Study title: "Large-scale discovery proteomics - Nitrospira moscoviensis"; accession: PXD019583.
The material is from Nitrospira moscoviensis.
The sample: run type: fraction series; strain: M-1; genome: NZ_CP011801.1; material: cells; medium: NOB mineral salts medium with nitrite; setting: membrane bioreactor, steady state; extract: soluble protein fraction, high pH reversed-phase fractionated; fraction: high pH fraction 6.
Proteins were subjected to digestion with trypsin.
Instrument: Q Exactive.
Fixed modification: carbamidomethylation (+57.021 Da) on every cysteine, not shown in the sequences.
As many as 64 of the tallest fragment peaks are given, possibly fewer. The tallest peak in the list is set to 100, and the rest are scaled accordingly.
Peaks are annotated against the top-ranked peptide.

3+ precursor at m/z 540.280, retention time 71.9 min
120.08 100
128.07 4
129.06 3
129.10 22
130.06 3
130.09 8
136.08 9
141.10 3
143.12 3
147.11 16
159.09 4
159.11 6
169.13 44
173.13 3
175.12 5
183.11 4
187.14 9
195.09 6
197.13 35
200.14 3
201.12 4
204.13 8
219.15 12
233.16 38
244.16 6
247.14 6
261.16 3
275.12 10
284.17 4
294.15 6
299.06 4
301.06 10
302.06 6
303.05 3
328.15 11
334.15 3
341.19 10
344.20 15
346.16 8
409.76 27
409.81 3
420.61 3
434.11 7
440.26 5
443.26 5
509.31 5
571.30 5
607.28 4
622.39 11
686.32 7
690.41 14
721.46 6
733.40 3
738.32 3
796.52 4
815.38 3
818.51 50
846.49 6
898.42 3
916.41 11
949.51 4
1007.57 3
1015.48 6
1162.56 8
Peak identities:
147.11 y1
284.17 y2
341.19 y3
440.26 y4
571.30 y5
686.32 y6
815.38 y7
916.41 y8
1015.48 y9
1162.56 y10
261.16 b2
129.10 y1-H2O
130.09 y1-NH3
233.16 a2
294.15 int(VGH)
344.20 int(PVF)
443.26 int(PVFV)
120.08 imm(F)
Call: FIPVFVTEN(+0.98)MVGHK [very strong, 99%]
Share of listed intensity explained: 41%
Bond coverage: 11 of 13
Protein match: Small ribosomal subunit protein uS19 (rpsS, A0A0K2G9L0)
Residues: 57-70
Protein's organism: Nitrospira moscoviensis
Measured neutral mass: 1617.818 Da